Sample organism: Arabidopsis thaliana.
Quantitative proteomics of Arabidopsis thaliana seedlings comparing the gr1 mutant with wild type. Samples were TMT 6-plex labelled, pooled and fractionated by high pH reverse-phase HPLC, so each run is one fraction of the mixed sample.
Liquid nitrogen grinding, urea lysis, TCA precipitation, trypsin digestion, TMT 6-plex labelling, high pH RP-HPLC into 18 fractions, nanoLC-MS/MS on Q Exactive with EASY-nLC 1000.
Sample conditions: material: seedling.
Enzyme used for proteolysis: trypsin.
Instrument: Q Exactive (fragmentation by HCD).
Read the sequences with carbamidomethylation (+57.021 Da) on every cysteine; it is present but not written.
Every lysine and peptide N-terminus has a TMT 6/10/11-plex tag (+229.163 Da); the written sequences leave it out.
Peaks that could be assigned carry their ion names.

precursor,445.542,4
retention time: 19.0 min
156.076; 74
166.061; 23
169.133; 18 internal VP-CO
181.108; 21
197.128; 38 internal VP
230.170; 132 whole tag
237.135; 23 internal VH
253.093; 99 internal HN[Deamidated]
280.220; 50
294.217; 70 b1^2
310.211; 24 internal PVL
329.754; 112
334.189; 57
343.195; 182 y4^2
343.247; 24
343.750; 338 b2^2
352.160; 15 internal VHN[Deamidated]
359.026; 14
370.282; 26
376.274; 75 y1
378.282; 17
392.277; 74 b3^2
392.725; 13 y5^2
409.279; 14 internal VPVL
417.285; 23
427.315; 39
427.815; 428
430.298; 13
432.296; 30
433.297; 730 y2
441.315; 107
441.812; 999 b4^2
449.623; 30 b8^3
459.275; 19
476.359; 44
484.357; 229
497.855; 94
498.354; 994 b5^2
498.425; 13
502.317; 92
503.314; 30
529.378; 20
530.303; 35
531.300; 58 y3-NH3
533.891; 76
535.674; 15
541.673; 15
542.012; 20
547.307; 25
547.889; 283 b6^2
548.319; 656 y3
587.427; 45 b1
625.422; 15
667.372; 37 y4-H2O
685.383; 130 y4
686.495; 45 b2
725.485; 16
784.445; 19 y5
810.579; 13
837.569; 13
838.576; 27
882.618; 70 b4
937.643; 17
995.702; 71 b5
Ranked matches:
* KVPVLVHN[Deamidated]GK: very high
PTMs: deamidation on N8 | Monoisotopic mass: 1778.1387 Da | Matched intensity: 74%